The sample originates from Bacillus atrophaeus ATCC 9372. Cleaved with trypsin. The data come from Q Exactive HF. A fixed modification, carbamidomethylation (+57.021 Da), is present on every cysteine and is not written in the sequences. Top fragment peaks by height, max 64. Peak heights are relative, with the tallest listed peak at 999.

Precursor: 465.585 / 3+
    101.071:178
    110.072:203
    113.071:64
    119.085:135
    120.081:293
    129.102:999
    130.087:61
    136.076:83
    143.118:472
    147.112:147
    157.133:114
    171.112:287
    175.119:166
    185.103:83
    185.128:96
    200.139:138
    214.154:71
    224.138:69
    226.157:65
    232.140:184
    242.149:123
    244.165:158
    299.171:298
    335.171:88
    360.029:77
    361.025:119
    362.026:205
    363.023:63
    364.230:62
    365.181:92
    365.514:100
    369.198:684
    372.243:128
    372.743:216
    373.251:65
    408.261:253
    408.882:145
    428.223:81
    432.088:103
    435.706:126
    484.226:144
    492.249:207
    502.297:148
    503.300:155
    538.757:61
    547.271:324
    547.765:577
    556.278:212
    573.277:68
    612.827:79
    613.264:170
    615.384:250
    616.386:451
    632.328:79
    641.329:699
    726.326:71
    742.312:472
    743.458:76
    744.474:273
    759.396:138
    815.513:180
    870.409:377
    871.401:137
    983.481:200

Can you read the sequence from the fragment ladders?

Precursor neutral mass is 1393.733 Da (m/z 465.585, charge state 3+).

y series, C-terminal residue first, counted from water plus a proton (19.018):
y1 175.119: +156.101 = R
y2 232.140: +57.021 = G
y3 369.198: +137.058 = H
y4 484.226: +115.028 = D
y5 613.264: +129.038 = E
y6 742.312: +129.048 = E
y7 870.409: +128.097 = K
y8 983.481: +113.072 = L/I
Difference between MH+ and the last y ion: 411.26 = a gap of unknown composition

These steps get as far as [411.26]LKEEDHGR, leaving the gaps open. L = Leu or Ile.

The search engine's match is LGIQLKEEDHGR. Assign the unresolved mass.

411.26: LGIQ, 411.248 by calculation
The peptide's calculated mass is 1393.731 Da.

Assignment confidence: 0.99
Assigned peaks: 175.119: y1, 232.140: y2, 369.198: y3, 185.103: y3^2, 484.226: y4, 613.264: y5, 742.312: y6, 870.409: y7, 435.706: y7^2, 983.481: y8, 492.249: y8^2, 556.278: y9^2, 612.827: y10^2, 408.882: y10^3, 641.329: y11^2, 171.112: b2, 547.271: y9-H2O^2, 547.765: y9-NH3^2, 632.328: y11-H2O^2, 143.118: a2, 214.154: int(IQ-CO), 242.149: int(IQ), 299.171: int(GIQ), 101.071: imm. Q, 110.072: imm. H